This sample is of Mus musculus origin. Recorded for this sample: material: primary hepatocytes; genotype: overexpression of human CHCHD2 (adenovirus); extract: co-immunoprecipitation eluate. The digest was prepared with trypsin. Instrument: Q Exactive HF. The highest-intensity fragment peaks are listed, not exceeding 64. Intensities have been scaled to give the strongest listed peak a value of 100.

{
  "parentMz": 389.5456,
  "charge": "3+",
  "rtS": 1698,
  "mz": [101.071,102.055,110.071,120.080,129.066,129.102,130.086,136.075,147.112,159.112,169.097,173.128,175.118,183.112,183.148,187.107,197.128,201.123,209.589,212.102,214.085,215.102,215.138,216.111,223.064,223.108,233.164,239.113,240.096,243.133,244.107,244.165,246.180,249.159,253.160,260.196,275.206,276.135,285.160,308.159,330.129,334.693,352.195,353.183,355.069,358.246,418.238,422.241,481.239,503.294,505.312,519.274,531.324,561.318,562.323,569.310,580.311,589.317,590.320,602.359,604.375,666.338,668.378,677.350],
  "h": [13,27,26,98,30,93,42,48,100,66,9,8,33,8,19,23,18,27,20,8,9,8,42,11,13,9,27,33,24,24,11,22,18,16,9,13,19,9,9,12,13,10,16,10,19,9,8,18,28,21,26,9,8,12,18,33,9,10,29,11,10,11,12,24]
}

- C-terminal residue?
  Lysine, written K.

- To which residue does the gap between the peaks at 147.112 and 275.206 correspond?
  It works out to 128.094, which fits lysine (K) (residue mass 128.095).

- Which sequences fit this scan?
    QQLEVFM[Oxidation]KK (99%)

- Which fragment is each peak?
  147.11: y1 | 120.08: Imm-F | 129.10: y1-H2O | 130.09: y1-NH3 | 239.11: b2-H2O | 569.31: y4 | 481.24: b4-H2O | 102.06: Imm-E | 505.31: y4-CH4SO | 240.10: b2-NH3 | 275.21: y2 | 422.24: y3 | 352.20: b3-H2O | 101.07: a1 | 668.38: y5 | 353.18: b3-NH3 | 604.38: y5-CH4SO | 334.69: y5 2+ | 285.16: y4 2+ | 580.31: b5-H2O | 358.25: y3-CH4SO | 253.16: y4-CH4SO 2+

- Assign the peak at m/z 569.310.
  What appears at m/z 569.310 is y4, namely the last 4 residues (FMKK), charge 1+.